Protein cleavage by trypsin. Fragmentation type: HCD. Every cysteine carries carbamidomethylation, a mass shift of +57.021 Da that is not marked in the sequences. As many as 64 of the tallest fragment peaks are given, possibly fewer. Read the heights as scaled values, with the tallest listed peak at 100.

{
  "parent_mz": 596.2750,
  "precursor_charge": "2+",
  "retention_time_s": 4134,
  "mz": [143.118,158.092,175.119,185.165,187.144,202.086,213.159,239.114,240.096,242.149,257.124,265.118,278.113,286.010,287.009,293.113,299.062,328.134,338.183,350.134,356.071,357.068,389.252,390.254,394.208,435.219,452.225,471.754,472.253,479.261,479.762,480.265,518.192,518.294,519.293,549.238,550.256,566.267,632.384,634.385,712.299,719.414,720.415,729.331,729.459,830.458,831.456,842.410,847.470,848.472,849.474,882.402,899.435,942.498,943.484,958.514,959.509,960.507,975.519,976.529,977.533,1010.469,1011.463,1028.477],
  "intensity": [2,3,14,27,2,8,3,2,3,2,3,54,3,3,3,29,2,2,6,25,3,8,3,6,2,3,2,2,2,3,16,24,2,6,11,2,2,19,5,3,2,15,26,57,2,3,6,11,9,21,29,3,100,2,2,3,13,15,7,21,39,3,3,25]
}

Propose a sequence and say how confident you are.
{"YEGLYNNYR": "99%"}

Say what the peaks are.
158.09 [y1-NH3] | 175.12 [y1] | 265.12 [a2] | 278.11 [internal YN] | 293.11 [b2] | 338.18 [y2] | 350.13 [b3] | 452.23 [y3] | 549.24 [y4-NH3] | 566.27 [y4] | 712.30 [y5-NH3] | 729.33 [y5] | 842.41 [y6] | 882.40 [y7-NH3] | 899.44 [y7] | 1010.47 [y8-H2O] | 1028.48 [y8]